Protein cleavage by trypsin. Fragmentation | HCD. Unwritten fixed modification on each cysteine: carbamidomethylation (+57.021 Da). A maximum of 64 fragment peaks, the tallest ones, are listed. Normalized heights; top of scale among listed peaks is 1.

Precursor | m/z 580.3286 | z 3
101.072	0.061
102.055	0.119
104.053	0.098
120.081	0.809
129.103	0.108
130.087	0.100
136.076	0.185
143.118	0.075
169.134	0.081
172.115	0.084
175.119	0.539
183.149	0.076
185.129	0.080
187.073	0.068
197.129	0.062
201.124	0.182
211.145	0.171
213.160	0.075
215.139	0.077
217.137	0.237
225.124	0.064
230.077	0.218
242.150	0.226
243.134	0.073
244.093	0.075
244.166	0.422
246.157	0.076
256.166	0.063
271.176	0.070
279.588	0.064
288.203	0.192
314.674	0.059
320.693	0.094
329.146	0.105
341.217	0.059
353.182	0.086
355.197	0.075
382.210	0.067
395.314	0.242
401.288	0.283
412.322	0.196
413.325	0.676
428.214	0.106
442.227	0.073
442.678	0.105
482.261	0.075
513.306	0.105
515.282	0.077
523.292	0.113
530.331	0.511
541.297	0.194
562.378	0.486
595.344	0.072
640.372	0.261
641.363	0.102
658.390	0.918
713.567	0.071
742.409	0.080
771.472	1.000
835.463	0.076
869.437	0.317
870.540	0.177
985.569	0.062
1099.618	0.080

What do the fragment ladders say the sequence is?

Neutral mass 1737.964 Da (precursor m/z 580.3286, 3+).

y series (read from the C-terminus; start 19.018, water plus a proton):
y1 175.119: +156.101 = R
y2 288.203: +113.084 = L/I
y3 401.288: +113.085 = L/I
y4 530.331: +129.043 = E
y5 658.390: +128.059 = Q
y6 771.472: +113.082 = L/I
y7 870.540: +99.068 = V
y8 985.569: +115.029 = D
y9 1099.618: +114.049 = N
Last y ion to MH+: 639.35 = a gap (residues unknown)

The b series is read from the N-terminus and starts from a proton (1.007):
b? 428.214: +427.207 = a gap (residues unknown)
b? 541.297: +113.083 = L/I
b? 640.372: +99.075 = V
b? 869.437: +229.065 = possibly D + N

Together the steps give [427.207 Da]LVNDVLQELLR, with each open stretch written as its mass. Each L may be isoleucine.

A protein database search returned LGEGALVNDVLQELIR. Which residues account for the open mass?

Gap 427.207 -> LGEGA (427.207)
Whole peptide: calculated 1737.962 Da, measured 1737.964.

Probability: 99%
Fragment matches: 175.119 [y1] | 288.203 [y2] | 401.288 [y3] | 530.331 [y4] | 658.390 [y5] | 771.472 [y6] | 870.540 [y7] | 985.569 [y8] | 1099.618 [y9] | 428.214 [b5] | 541.297 [b6] | 640.372 [b7] | 869.437 [b9] | 271.176 [y2-NH3] | 513.306 [y4-NH3] | 641.363 [y5-NH3] | 320.693 [y5-H2O^2] | 523.292 [b6-H2O] | 143.118 [a2] | 185.129 [internal-AL] | 187.073 [internal-GE] | 213.160 [internal-LV] | 215.139 [internal-EL-CO] | 225.124 [internal-EL-H2O] | 230.077 [internal-ND] | 242.150 [internal-LQ] | 243.134 [internal-EL] | 244.093 [internal-GEG] | 329.146 [internal-VND] | 341.217 [internal-VLQ] | 442.227 [internal-LVND] | 101.072 [immonium Q] | 102.055 [immonium E]